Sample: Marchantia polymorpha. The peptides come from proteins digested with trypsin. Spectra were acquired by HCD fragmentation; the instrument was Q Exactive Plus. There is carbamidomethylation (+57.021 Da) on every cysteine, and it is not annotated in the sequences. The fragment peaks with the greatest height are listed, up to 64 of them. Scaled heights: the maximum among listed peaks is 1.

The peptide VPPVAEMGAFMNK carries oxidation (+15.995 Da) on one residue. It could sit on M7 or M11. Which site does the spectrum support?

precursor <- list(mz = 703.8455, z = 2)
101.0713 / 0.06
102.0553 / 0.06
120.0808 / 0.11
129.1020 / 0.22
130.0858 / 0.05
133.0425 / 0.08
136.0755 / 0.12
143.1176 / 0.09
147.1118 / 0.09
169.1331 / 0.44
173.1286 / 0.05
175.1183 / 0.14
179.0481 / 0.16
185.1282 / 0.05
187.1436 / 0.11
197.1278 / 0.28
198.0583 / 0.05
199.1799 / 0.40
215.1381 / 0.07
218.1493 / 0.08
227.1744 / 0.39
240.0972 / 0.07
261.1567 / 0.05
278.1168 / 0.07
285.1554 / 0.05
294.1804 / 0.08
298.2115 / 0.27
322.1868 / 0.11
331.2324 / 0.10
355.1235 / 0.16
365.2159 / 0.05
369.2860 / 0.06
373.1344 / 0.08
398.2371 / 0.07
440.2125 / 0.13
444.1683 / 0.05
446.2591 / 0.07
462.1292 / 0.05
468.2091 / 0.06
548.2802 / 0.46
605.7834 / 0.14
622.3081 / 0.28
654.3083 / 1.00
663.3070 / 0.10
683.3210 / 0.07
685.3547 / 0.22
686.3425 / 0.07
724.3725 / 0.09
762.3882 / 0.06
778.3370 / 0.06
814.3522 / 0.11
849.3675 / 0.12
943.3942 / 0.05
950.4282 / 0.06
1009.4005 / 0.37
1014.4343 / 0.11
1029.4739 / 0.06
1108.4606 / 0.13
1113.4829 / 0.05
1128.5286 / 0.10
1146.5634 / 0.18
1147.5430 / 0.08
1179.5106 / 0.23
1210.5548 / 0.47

Fits M11, not M7: y6 at 683.3210 and b7 at 724.3725. The modification resides on M11; written in full, VPPVAEMGAFM(+15.99)NK.

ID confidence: highly likely
Runners-up: VPPVAEM(+15.99)GAFMNK - less likely
Peak annotations (best match): [(147.1118, "y1"), (261.1567, "y2"), (683.3210, "y6"), (814.3522, "y7"), (943.3942, "y8"), (1014.4343, "y9"), (1210.5548, "y11"), (605.7834, "y11²⁺"), (654.3083, "y12²⁺"), (197.1278, "b2"), (294.1804, "b3"), (724.3725, "b7"), (129.1020, "y1-H2O"), (130.0858, "y1-NH3"), (1146.5634, "y11-CH4SO"), (622.3081, "y12-CH4SO²⁺"), (1128.5286, "b11-H2O"), (169.1331, "a2"), (365.2159, "int. PPVA"), (102.0553, "E immonium"), (120.0808, "F immonium")]
Probably co-isolated: IIAVCADDPEFR/2 at m/z 703.34, with y1 175.1183, b2 227.1744, b3 298.2115, y2 322.1868, y4 548.2802, y5 663.3070, y6 778.3370, y7 849.3675, y8 1009.4005, y10 1179.5106